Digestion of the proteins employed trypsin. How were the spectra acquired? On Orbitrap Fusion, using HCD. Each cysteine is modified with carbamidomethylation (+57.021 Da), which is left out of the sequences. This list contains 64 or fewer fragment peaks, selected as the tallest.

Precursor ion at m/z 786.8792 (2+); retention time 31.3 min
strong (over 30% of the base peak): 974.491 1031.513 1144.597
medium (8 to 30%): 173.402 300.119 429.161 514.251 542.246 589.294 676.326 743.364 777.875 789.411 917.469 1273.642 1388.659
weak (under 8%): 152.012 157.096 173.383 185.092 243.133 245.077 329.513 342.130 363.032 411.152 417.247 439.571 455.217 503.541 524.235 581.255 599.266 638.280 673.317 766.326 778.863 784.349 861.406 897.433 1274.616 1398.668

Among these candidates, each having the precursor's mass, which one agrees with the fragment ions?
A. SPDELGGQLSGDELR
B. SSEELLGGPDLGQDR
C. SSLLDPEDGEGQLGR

The answer is A. b and y ions with a match: 18 for A, 2 for B and 2 for C.

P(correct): 99%
Annotation: 417.25 = y3 | 589.29 = y5 | 676.33 = y6 | 789.41 = y7 | 917.47 = y8 | 974.49 = y9 | 1031.51 = y10 | 1144.60 = y11 | 1273.64 = y12 | 1388.66 = y13 | 743.36 = y14²⁺ | 185.09 = b2 | 300.12 = b3 | 429.16 = b4 | 542.25 = b5 | 599.27 = b6 | 784.35 = b8 | 897.43 = b9 | 411.15 = b4-H2O | 524.24 = b5-H2O | 581.26 = b6-H2O | 638.28 = b7-H2O | 157.10 = a2 | 514.25 = a5 | 777.88 = parent-H2O²⁺ | 243.13 = internal EL | 245.08 = internal DE | 342.13 = internal PDE | 455.22 = internal PDEL